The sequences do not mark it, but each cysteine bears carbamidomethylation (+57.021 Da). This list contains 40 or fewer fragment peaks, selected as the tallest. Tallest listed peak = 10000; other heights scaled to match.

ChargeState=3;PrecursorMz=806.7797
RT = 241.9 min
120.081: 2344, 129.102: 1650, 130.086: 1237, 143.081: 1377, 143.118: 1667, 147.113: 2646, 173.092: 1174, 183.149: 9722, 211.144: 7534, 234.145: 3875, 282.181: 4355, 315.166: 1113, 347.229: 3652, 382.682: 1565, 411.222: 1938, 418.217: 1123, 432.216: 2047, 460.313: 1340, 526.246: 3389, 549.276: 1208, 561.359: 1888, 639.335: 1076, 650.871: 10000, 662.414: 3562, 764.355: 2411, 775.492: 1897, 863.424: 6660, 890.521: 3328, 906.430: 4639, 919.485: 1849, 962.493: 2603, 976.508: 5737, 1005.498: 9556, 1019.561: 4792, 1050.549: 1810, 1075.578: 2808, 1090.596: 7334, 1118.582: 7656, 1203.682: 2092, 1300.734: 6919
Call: (carb)-VPTAHLEDVLPLAEDITTILSK
Posterior probability: 0.80
Neutral mass: 2417.317 Da
Matched peaks: {"147.113": "y1 +K", "234.145": "y2 +S", "347.229": "y3 +L", "460.313": "y4 +I", "561.359": "y5 +T", "662.414": "y6 +T", "775.492": "y7 +I", "890.521": "y8 +D", "1019.561": "y9 +E", "1090.596": "y10 +A", "1203.682": "y11 +L", "1300.734": "y12 +P", "650.871": "y12++", "143.081": "b1 +(carb)-V", "549.276": "b5", "906.430": "b8 +LED", "1005.498": "b9 +V", "1118.582": "b10 +L", "129.102": "y1-H2O", "130.086": "y1-NH3", "173.092": "int. TA", "183.149": "int. LP-CO", "211.144": "int. LP", "282.181": "int. PLA", "411.222": "int. PLAE", "639.335": "int. PLAEDI"}

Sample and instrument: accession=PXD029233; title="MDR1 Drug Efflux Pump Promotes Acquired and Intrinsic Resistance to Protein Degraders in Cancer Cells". The biological material was derived from Homo sapiens. Conditions of this sample: strain: SUM159; material: cancer cells; resistance: MZ1-resistant; extract: total proteome. Enzymatic digestion was performed using trypsin. Frag. method: HCD.